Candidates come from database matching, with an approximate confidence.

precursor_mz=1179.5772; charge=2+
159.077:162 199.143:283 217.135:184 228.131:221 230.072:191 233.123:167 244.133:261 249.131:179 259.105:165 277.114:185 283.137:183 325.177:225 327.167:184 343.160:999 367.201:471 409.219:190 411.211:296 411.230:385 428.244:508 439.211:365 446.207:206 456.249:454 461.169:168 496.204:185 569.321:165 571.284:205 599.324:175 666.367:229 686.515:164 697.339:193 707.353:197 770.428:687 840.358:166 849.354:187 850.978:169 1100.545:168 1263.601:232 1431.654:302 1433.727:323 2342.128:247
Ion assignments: 343.160 = b3, 367.201 = y3, 439.211 = b4-NH3, 456.249 = b4, 569.321 = b5, 599.324 = int PGSPFL, 1433.727 = y12
Top candidate: IDNLIDPGSPFLEFSQFAGYK, fairly high, 90%
Formula: C111H160N24O33 | Explained intensity: 28% | Source protein: Methylcrotonoyl-CoA carboxylase beta chain, mitochondrial (Mccc2, Q5XIT9) | Measured neutral mass: 2357.140 Da | Stretches of unproven order: I1-N3, D6-S9, P10-A18, G19-K21

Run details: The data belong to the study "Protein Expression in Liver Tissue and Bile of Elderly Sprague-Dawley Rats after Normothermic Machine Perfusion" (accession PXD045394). Sample organism: Rattus norvegicus. Conditions of this sample: strain: Sprague-Dawley; material: liver tissue. Digestion of the proteins employed trypsin. Measurements were performed with impact II as the instrument.